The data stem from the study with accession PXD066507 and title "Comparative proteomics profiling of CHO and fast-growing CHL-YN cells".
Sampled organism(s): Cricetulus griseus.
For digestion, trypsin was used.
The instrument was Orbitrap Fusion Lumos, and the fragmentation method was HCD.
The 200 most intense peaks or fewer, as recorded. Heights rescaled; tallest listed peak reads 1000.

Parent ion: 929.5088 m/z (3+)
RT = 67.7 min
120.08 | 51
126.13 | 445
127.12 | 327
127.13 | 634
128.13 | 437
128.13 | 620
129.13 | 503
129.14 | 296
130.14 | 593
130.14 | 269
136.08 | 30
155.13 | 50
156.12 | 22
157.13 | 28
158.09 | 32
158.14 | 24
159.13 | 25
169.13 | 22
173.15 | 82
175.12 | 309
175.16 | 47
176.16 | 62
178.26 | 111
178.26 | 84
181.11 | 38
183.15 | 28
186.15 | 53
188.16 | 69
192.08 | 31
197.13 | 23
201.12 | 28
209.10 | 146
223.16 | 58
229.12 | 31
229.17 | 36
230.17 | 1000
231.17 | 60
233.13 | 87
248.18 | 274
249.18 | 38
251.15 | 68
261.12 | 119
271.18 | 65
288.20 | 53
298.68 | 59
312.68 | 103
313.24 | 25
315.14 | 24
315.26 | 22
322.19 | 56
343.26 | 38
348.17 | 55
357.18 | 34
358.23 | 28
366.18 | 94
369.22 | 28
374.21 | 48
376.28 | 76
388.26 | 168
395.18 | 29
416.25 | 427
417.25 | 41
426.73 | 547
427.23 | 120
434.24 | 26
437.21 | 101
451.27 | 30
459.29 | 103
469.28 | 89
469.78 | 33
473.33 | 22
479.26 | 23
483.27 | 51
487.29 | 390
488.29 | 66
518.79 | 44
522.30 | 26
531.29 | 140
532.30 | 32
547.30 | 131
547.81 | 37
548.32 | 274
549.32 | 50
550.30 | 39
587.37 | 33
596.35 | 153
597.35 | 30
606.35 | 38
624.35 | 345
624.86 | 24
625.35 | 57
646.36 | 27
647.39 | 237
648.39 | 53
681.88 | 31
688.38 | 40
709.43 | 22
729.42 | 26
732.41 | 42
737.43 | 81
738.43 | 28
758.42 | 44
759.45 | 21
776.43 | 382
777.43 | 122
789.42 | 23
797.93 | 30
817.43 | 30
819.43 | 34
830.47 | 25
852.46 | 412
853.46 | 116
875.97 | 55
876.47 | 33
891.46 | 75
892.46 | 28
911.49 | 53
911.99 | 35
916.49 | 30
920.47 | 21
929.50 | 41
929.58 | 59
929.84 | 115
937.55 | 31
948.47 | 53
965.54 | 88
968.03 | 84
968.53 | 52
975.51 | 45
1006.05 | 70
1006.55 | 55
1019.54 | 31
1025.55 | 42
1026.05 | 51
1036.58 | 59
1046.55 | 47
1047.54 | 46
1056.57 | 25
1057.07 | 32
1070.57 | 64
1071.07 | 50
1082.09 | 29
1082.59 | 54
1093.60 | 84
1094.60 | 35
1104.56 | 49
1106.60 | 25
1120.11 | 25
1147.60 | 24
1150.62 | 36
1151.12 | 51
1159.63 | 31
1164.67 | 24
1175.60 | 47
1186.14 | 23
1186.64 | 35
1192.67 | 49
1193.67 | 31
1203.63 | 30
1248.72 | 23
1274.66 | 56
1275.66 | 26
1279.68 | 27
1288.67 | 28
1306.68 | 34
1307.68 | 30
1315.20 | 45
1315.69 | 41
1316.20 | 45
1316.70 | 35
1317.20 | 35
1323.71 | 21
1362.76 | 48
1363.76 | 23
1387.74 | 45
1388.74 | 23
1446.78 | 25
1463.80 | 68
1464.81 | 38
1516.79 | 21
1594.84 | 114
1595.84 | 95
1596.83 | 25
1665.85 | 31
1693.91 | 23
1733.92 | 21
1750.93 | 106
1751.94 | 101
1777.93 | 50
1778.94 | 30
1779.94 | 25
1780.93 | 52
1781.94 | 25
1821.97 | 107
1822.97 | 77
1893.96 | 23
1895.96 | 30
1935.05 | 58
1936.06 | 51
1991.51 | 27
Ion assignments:
175.12 → y1 +R
288.20 → y2 +L
451.27 → y3 +Y
548.32 → y4 +P
647.39 → y5 +V
776.43 → y6 +E
891.46 → y7 +D
1248.72 → y8 +K[TMT6plex]
624.86 → y8++
1362.76 → y9 +N
681.88 → y9++
1463.80 → y10 +T
732.41 → y10++
1594.84 → y11 +M
797.93 → y11++
1693.91 → y12 +V
1750.93 → y13 +G
875.97 → y13++
1821.97 → y14 +A
911.49 → y14++
1935.05 → y15 +I
968.03 → y15++
1025.55 → y16++ +D
1082.09 → y17++ +L
1150.62 → y18++ +H
1186.14 → y19++ +A
416.25 → b1 +[TMT6plex]-W
487.29 → b2 +A
624.35 → b3 +H
312.68 → b3++
737.43 → b4 +L
369.22 → b4++
852.46 → b5 +D
426.73 → b5++
965.54 → b6 +I
483.27 → b6++
1036.58 → b7 +A
518.79 → b7++
1093.60 → b8 +G
547.30 → b8++
1192.67 → b9 +V
1323.71 → b10 +M
1006.05 → b14++
1070.57 → b15++ +E
1120.11 → b16++ +V
158.09 → y1-NH3
271.18 → y2-NH3
434.24 → y3-NH3
531.29 → y4-NH3
758.42 → y6-H2O
1446.78 → y10-NH3
1733.92 → y13-NH3
469.28 → b2-H2O
1159.63 → b17-H2O++
388.26 → a1
459.29 → a2
596.35 → a3
709.43 → a4
937.55 → a6
1164.67 → a9
929.50 → precursor+++
169.13 → internal VP-CO
181.11 → internal AH-CO
197.13 → internal VP
201.12 → internal LD-CO
209.10 → internal AH
223.16 → internal HL-CO
229.12 → internal LD
233.13 → internal PY-CO
251.15 → internal HL
261.12 → internal PY
322.19 → internal AHL
357.18 → internal DIAG
366.18 → internal HLD
374.21 → internal PYL
437.21 → internal AHLD
479.26 → internal HLDI
688.38 → internal TNK[TMT6plex]D
136.08 → Imm-Y
230.17 → cleaved tag
126.13 → reporter ion
127.12 → reporter ion
127.13 → reporter ion
128.13 → reporter ion
128.13 → reporter ion
129.13 → reporter ion
129.14 → reporter ion
130.14 → reporter ion
130.14 → reporter ion
231.17 → cleaved tag isotope
417.25 → b1 isotope
427.23 → b5++ isotope
488.29 → b2 isotope
532.30 → y4-NH3 isotope
547.81 → b8++ isotope
549.32 → y4 isotope
597.35 → a3 isotope
625.35 → b3 isotope
648.39 → y5 isotope
738.43 → b4 isotope
777.43 → y6 isotope
853.46 → b5 isotope
876.47 → y13++ isotope
892.46 → y7 isotope
911.99 → y14++ isotope
929.84 → precursor+++ isotope
968.53 → y15++ isotope
1006.55 → b14++ isotope
1026.05 → y16++ isotope
1071.07 → b15++ isotope
1082.59 → y17++ isotope
1094.60 → b8 isotope
1151.12 → y18++ isotope
1186.64 → y19++ isotope
1193.67 → b9 isotope
1363.76 → y9 isotope
1464.81 → y10 isotope
1595.84 → y11 isotope
1751.94 → y13 isotope
1822.97 → y14 isotope
1936.06 → y15 isotope
Peptide call: [TMT6plex]-WAHLDIAGVMTNK[TMT6plex]DEVPYLR
Estimated probability: 0.99
Mods: a TMT 6/10/11-plex tag on the N-terminus and a TMT 6/10/11-plex tag on K13 | Bond coverage: 19 of 19 | Observed mass: 2785.505 Da | Stretches of unproven order: none